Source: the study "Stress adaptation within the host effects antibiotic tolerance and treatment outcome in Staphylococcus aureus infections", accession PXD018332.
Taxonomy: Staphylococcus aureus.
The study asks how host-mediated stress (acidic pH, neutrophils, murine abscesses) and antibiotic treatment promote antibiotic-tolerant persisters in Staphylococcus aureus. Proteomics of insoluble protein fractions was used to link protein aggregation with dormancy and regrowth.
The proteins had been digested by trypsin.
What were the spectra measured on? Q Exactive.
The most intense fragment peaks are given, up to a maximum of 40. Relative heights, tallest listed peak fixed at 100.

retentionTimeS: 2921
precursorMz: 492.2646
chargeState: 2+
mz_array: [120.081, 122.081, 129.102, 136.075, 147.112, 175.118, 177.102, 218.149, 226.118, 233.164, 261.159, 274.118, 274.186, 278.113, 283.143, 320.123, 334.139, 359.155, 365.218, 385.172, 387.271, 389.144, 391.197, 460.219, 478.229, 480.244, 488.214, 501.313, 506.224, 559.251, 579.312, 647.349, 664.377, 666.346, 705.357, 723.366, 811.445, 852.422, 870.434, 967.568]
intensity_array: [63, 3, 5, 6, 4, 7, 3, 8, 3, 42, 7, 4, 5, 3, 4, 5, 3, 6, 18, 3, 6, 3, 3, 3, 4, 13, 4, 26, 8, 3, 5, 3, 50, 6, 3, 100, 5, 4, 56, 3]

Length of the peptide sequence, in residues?
Number of residues: 9.

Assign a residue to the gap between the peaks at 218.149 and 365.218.
The gap equals 147.069 and corresponds to phenylalanine (F), which has a residue mass of 147.068.

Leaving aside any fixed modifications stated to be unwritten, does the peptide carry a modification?
None.

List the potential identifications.
IFGSVDFAK
Conf.: 0.99

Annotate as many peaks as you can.
Imm-F (120.081), y1-H2O (129.102), y1 (147.112), y2 (218.149), a2 (233.164), b2 (261.159), internal-DFA (334.139), internal-GSVD (359.155), y3 (365.218), internal-FGSV (391.197), y4 (480.244), y5 (579.312), y6 (666.346), y7-H2O (705.357), y7 (723.366), y8-H2O (852.422), y8 (870.434)
Probable co-eluting peptide: DGFYNIVR [z=2] - y1 (175.118), y2 (274.186), b3 (320.123), y3 (387.271), y4 (501.313), y5 (664.377), y6 (811.445)